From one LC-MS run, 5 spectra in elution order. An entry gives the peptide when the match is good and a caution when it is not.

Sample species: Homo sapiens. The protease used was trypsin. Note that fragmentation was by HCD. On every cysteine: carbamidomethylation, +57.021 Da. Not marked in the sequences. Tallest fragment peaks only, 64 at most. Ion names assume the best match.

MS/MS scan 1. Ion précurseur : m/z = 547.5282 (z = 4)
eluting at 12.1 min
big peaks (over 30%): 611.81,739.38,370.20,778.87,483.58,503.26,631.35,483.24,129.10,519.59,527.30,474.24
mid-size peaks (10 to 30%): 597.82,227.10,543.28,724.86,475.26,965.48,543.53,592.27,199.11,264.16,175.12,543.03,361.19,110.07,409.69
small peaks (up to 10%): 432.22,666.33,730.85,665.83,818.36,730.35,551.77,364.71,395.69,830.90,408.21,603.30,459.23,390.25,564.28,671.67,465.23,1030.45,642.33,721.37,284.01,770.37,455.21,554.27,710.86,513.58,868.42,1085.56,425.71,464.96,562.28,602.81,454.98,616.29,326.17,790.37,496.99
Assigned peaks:
m/z 175.12: y1
m/z 390.25: y3
m/z 527.30: y4
m/z 264.16: y4++
m/z 642.33: y5
m/z 739.38: y6
m/z 370.20: y6++
m/z 868.42: y7
m/z 965.48: y8
m/z 483.24: y8++
m/z 551.77: y9++
m/z 616.29: y10++
m/z 665.83: y11++
m/z 730.35: y12++
m/z 778.87: y13++
m/z 519.59: y13+++
m/z 562.28: y14+++
m/z 432.22: b4
m/z 503.26: b5
m/z 631.35: b6
m/z 364.71: b7++
m/z 1085.56: b10
m/z 611.81: b11++
m/z 408.21: b11+++
m/z 724.86: b13++
m/z 483.58: b13+++
m/z 830.90: b15++
m/z 554.27: b15+++
m/z 671.67: b18+++
m/z 721.37: y6-H2O
m/z 361.19: y6-H2O++
m/z 425.71: y7-H2O++
m/z 474.24: y8-H2O++
m/z 602.81: b11-H2O++
m/z 603.30: b11-NH3++
m/z 475.26: a5
m/z 543.03: precursor-H2O++++
m/z 199.11: int(PE-CO)
m/z 227.10: int(PE)
m/z 326.17: int(PEV)
m/z 455.21: int(PEVE)
m/z 592.27: int(PEVEH)
m/z 110.07: imm. H
m/z 543.28: precursor-H2O++++ iso1
m/z 543.53: precursor-H2O++++ iso2
m/z 666.33: y11++ iso1
m/z 730.85: y12++ iso1
Call: RSSTAKPEVEHPEPDHSKR
Match confidence: 99%
Share of listed intensity explained: 87%
Species: Homo sapiens
Observed mass: 2186.084 Da
Order not shown by the fragments: R1-T4, S17-K18

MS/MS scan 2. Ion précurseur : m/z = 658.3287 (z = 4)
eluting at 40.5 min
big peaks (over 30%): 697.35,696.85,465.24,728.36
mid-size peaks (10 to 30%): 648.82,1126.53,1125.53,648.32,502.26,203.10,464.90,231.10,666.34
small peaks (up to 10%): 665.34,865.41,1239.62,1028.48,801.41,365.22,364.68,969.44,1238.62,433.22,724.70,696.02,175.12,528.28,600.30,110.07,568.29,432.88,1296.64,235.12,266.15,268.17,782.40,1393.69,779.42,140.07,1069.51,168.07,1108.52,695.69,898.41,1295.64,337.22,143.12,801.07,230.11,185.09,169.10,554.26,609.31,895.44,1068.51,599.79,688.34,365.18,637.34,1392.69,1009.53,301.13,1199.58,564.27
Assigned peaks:
m/z 175.12: y1
m/z 502.26: y4
m/z 728.36: y6
m/z 364.68: y6++
m/z 865.41: y7
m/z 433.22: y7++
m/z 1028.48: y8
m/z 564.27: y9++
m/z 599.79: y10++
m/z 1295.64: y11
m/z 648.32: y11++
m/z 1392.69: y12
m/z 696.85: y12++
m/z 464.90: y12+++
m/z 231.10: b2
m/z 898.41: b8
m/z 969.44: b9
m/z 1068.51: b10
m/z 1125.53: b11
m/z 1238.62: b12
m/z 554.26: b11-H2O++
m/z 203.10: a2
m/z 169.10: int(PA)
m/z 230.11: int(TQ)
m/z 235.12: int(PH)
m/z 266.15: int(PPA)
m/z 268.17: int(GIP)
m/z 301.13: int(YH)
m/z 365.22: int(GIPP)
m/z 528.28: int(PPAVY)
m/z 568.29: int(PAVYH)
m/z 609.31: int(PHGFAV)
m/z 665.34: int(PPAVYH)
m/z 110.07: imm. H
m/z 648.82: y11++ iso1
m/z 697.35: y12++ iso1
m/z 1069.51: b10 iso1
m/z 1126.53: b11 iso1
m/z 1239.62: b12 iso1
m/z 1296.64: y11 iso1
m/z 1393.69: y12 iso1
Call: TETQPHGFAVGIPPAVYHPEPTER
Match confidence: 99%
Share of listed intensity explained: 80%
Species: Homo sapiens
Observed mass: 2629.286 Da
Order not shown by the fragments: T1-E2, T3-F8, P19-E20, P21-E23

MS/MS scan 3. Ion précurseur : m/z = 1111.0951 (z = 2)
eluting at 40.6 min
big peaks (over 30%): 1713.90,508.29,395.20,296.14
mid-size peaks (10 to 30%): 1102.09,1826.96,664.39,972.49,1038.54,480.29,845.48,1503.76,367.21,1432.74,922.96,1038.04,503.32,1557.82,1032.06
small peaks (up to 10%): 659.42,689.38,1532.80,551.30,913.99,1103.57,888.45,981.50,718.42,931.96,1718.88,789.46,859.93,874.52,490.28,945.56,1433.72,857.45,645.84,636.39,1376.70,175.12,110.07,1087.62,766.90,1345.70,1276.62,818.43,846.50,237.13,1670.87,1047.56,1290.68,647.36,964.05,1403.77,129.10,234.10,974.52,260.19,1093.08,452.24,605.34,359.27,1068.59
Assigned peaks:
m/z 175.12: y1
m/z 659.42: y6
m/z 845.48: y8
m/z 974.52: y9
m/z 1087.62: y10
m/z 1345.70: y12
m/z 1432.74: y13
m/z 1503.76: y14
m/z 1713.90: y16
m/z 857.45: y16++
m/z 1826.96: y17
m/z 913.99: y17++
m/z 1032.06: y19++
m/z 296.14: b3
m/z 395.20: b4
m/z 508.29: b5
m/z 605.34: b6
m/z 718.42: b7
m/z 789.46: b8
m/z 1376.70: b13
m/z 1433.72: b14
m/z 490.28: b5-H2O
m/z 367.21: a4
m/z 480.29: a5
m/z 1102.09: precursor-H2O++
m/z 237.13: int(HV)
m/z 110.07: imm. H
Call: GTHVLPIASEELEGEGSVLKR
Match confidence: 99%
Share of listed intensity explained: 68%
Species: Homo sapiens
Observed mass: 2220.176 Da
Order not shown by the fragments: G1-T2, G16-K20

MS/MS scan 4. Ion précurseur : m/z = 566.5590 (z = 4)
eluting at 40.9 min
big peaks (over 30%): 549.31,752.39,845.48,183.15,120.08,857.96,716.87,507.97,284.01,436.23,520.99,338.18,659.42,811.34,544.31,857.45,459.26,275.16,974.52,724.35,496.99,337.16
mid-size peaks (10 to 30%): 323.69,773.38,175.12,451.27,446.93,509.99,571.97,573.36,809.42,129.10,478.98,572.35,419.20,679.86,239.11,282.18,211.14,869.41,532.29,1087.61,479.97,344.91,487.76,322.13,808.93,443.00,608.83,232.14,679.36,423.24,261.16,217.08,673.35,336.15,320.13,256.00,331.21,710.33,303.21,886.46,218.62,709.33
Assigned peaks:
m/z 175.12: y1
m/z 303.21: y2
m/z 659.42: y6
m/z 845.48: y8
m/z 423.24: y8++
m/z 974.52: y9
m/z 487.76: y9++
m/z 1087.61: y10
m/z 544.31: y10++
m/z 608.83: y11++
m/z 673.35: y12++
m/z 716.87: y13++
m/z 752.39: y14++
m/z 808.93: y15++
m/z 857.45: y16++
m/z 571.97: y16+++
m/z 419.20: b4-H2O
m/z 532.29: b5-H2O
m/z 282.18: int(PIA)
m/z 338.18: int(THV)
m/z 809.42: y15++ iso1
m/z 857.96: y16++ iso1
Call: [+42.0106]-GTHVLPIASEELEGEGSVLKR
Match confidence: 90%
Share of listed intensity explained: 38%
Species: Homo sapiens
Observed mass: 2262.207 Da
Order not shown by the fragments: G1-L5, G14-E15, G16-L19

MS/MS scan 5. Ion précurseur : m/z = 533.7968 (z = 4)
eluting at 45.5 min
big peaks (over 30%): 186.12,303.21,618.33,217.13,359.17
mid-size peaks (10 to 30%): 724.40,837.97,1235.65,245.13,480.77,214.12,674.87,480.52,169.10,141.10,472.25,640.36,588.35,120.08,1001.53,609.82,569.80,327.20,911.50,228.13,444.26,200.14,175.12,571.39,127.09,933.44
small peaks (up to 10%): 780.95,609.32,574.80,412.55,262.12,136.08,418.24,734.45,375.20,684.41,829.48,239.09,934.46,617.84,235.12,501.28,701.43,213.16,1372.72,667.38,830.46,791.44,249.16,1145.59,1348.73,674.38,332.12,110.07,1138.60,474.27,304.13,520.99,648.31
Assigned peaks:
m/z 175.12: y1
m/z 303.21: y2
m/z 418.24: y3
m/z 588.35: y5
m/z 701.43: y6
m/z 1001.53: y9
m/z 501.28: y9++
m/z 1138.60: y10
m/z 569.80: y10++
m/z 1235.65: y11
m/z 618.33: y11++
m/z 412.55: y11+++
m/z 1348.73: y12
m/z 674.87: y12++
m/z 724.40: y13++
m/z 780.95: y14++
m/z 837.97: y15++
m/z 911.50: y16++
m/z 640.36: y17+++
m/z 480.52: y17++++
m/z 214.12: b2
m/z 684.41: y6-NH3
m/z 609.32: y11-H2O++
m/z 609.82: y11-NH3++
m/z 186.12: a2
m/z 200.14: int(NI-CO)
m/z 213.16: int(IV)
m/z 217.13: int(PF-CO)
m/z 228.13: int(NI)
m/z 235.12: int(PH)
m/z 245.13: int(PF)
m/z 262.12: int(FN)
m/z 327.20: int(NIV)
m/z 359.17: int(PFN)
m/z 375.20: int(FNI)
m/z 472.25: int(PFNI)
m/z 648.31: int(PHGN[+0.9840]QL)
m/z 110.07: imm. H
m/z 120.08: imm. F
m/z 480.77: y17++++ iso1
Call: NVPFNIVLPHGN[+0.9840]QLGIDKR
Match confidence: 60%
Other contenders: NVPFNIVLPHGNQ[+0.9840]LGIDKR (confidence 40%)
Species: Homo sapiens
Observed mass: 2131.158 Da